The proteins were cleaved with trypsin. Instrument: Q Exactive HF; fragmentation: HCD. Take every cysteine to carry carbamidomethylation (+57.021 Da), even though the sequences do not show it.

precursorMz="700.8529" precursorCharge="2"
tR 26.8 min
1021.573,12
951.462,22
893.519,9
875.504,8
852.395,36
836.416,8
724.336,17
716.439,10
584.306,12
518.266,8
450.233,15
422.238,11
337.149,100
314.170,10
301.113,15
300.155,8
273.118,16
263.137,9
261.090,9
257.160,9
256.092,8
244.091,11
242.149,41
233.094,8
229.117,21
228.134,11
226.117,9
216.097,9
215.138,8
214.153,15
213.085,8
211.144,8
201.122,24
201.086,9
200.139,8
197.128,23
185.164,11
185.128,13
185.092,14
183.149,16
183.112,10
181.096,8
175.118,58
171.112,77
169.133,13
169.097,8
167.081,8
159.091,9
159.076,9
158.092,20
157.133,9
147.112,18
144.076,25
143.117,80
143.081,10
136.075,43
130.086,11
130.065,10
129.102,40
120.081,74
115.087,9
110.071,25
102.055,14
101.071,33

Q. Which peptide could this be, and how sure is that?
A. [Gln->pyro-Glu]-QPQLVQSWFER
How sure: probable

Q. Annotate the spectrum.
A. 101.071 [imm(Q)], 102.055 [imm(E)], 120.081 [imm(F)], 158.092 [y1-NH3], 159.091 [imm(W)], 175.118 [y1], 181.096 [a2], 337.149 [b3], 422.238 [a4], 450.233 [b4], 724.336 [y5], 852.395 [y6], 951.462 [y7]

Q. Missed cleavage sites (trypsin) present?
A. Missed cleavages: none.

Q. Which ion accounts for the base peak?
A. m/z 337.149 = b3; the first 3 residues (QPQ), charge 1+.

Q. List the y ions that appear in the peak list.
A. y1, y5, y6 and y7.